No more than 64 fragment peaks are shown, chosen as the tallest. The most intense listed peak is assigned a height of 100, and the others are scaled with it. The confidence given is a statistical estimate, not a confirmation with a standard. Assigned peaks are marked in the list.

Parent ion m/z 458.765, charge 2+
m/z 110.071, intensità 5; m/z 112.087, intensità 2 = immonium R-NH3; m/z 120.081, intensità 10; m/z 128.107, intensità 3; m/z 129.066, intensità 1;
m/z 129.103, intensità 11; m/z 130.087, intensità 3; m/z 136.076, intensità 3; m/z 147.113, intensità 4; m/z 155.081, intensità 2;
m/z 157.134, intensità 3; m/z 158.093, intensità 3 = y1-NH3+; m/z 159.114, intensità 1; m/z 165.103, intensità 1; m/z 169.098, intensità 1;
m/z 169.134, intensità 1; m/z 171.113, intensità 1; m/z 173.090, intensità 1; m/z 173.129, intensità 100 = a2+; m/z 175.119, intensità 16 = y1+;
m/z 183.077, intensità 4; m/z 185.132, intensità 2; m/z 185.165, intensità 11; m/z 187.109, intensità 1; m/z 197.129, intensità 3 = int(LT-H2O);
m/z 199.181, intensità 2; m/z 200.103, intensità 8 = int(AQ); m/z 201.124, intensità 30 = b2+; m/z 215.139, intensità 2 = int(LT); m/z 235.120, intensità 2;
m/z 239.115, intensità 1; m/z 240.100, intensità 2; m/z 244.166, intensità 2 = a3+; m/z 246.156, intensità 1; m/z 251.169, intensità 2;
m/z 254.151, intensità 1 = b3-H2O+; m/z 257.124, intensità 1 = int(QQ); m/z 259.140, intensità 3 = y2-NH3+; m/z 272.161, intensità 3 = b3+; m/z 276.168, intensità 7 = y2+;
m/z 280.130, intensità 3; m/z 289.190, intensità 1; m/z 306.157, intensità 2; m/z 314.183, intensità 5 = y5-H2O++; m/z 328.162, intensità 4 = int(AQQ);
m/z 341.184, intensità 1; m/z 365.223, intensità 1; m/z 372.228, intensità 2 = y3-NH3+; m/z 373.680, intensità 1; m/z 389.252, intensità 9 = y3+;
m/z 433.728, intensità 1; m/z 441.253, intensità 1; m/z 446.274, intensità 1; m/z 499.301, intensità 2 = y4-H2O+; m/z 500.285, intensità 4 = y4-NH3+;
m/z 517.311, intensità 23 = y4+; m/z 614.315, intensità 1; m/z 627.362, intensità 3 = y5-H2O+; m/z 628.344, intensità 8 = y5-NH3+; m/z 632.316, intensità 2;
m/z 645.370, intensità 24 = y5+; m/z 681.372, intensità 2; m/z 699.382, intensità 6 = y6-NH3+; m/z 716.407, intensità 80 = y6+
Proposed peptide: SLAQQLTR - 99%
Modified residues: none; Matched intensity: 78%; Cleavages seen: 6 of 7; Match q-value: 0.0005; Protein: Laminin subunit gamma-2 (LAMC2, Q13753); Position in protein: 825-832; Measured neutral mass: 915.515 Da

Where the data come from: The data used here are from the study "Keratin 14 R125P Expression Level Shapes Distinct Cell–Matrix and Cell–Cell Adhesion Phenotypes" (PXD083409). The sample comes from Homo sapiens. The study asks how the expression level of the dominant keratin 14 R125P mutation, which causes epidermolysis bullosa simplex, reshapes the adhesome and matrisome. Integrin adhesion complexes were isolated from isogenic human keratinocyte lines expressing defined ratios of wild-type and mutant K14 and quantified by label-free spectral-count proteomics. Conditions of this sample: material: integrin adhesion complexes from keratinocytes; time: 72 h culture; extract: DTBP-crosslinked integrin adhesion complex isolation, in-gel trypsin digestion. Proteins were subjected to digestion with trypsin. Measured on Q Exactive HF.